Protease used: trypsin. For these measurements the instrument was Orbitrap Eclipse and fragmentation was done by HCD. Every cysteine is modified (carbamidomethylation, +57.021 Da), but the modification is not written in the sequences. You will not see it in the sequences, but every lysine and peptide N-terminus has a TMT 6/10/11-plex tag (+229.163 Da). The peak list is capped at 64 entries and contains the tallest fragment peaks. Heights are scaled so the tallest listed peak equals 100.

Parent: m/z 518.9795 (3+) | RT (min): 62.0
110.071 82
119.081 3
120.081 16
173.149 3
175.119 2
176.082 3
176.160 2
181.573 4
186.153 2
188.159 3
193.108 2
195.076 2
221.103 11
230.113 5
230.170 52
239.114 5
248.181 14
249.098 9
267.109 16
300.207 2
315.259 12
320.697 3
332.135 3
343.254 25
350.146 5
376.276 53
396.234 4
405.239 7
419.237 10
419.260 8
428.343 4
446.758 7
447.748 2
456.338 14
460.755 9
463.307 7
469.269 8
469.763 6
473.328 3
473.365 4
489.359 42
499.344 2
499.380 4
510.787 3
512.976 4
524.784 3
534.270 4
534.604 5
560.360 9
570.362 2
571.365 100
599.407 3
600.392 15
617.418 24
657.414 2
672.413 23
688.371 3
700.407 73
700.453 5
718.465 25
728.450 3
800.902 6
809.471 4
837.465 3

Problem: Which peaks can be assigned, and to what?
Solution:
  376.276 y1
  489.359 y2
  617.418 y3
  718.465 y4
  343.254 b1
  456.338 b2
  571.365 b3
  700.407 b4
  837.465 b5
  419.237 b5 2+
  469.763 b6 2+
  599.407 y3-H2O
  600.392 y3-NH3
  700.453 y4-H2O
  419.260 y5-H2O 2+
  460.755 b6-H2O 2+
  524.784 b7-H2O 2+
  315.259 a1
  428.343 a2
  672.413 a4
  809.471 a5
  512.976 parent-H2O 3+
  221.103 int. HT-H2O
  230.113 int. TQ
  239.114 int. HT
  249.098 int. EH-H2O
  267.109 int. EH
  110.071 imm. H
  230.170 tag ion

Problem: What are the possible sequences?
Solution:
1) LIDEHTQLK [99%]

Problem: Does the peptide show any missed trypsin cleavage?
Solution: Missed sites: 0.

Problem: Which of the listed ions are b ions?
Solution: b1, b2, b3, b4, b5 and b6.

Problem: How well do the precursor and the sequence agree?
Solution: Calc. m/z 518.9800, error -1.0 ppm.

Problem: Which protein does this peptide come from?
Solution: Kalirin (Kalrn, A2CG49), residues 208 to 216.